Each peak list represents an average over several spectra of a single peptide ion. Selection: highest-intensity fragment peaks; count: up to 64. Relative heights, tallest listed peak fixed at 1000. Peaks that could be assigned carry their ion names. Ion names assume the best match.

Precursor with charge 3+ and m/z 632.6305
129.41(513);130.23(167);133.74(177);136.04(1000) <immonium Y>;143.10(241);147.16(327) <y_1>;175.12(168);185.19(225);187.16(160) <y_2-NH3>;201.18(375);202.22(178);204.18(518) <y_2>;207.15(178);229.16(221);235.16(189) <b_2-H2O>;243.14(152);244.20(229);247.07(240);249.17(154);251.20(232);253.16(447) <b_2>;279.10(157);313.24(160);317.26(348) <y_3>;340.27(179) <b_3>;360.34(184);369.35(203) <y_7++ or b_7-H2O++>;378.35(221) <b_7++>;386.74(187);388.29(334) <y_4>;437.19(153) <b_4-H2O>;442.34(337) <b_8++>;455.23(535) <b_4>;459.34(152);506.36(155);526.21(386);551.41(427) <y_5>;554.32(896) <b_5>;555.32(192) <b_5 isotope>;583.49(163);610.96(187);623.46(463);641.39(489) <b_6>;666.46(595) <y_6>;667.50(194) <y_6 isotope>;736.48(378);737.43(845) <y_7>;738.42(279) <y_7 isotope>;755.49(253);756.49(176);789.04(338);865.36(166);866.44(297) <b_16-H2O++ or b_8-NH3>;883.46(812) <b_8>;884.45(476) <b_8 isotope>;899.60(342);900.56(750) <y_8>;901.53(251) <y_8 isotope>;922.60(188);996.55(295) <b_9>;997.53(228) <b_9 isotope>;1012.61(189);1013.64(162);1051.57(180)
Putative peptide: DHSDVSNQLYAN[Deamidated]YAIGK - 0.98
Calculated monoisotopic mass: 1894.8697 Da
Explained intensity: 60%
Backbone bonds with an ion: 15 of 16
Order taken from the database: D1-H2

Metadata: Sample species: Zea mays. Fragmentation by HCD. MS2 resolution: low (0.5 m/z tolerance).